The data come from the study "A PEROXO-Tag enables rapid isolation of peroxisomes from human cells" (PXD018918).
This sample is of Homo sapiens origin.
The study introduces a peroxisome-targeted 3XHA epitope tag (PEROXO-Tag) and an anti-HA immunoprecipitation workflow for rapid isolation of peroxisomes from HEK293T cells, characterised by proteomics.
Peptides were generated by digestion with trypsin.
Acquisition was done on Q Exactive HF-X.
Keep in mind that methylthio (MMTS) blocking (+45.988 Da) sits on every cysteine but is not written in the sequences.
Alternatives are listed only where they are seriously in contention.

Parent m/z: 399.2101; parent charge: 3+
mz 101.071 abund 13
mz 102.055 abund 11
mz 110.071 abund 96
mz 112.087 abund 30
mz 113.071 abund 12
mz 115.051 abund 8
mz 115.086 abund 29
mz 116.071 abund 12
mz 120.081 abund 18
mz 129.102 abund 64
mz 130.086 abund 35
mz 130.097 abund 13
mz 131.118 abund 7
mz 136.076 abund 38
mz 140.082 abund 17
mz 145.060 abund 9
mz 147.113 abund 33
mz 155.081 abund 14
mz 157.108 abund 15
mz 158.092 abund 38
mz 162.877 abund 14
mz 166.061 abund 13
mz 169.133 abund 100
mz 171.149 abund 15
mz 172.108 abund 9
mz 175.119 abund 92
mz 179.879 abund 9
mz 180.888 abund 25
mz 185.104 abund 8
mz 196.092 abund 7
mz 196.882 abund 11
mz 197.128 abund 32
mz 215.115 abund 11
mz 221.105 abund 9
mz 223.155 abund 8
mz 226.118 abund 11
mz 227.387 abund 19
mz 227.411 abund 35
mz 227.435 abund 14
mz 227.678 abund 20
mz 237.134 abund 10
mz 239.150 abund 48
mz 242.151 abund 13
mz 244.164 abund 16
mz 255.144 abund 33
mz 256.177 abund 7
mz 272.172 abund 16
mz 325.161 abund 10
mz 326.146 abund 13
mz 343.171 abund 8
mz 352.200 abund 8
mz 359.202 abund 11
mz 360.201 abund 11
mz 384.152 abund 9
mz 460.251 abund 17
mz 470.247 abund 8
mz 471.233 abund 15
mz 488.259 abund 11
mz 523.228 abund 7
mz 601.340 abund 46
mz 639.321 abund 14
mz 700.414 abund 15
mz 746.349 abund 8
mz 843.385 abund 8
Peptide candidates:
* PVRPGGGDTSPR: 99%
Mods: none | Elemental formula: C49H82N18O17 | Explained intensity: 31% | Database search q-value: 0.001 | From protein: Protein PRRC2B (PRRC2B, Q5JSZ5) | Organism: Homo sapiens | Neutral mass: 1194.608 Da | Residues the ladder does not order: P1-V2, G5-D8
Assigned peaks: 169.133 a2, 175.119 y1, 158.092 y1-NH3, 255.144 y2-NH3, 197.128 b2, 112.087 immonium R-NH3, 460.251 y4, 272.172 y2, 157.108 y1-H2O, 359.202 y3, 384.152 internal PGGGD, 746.349 y8, 843.385 y9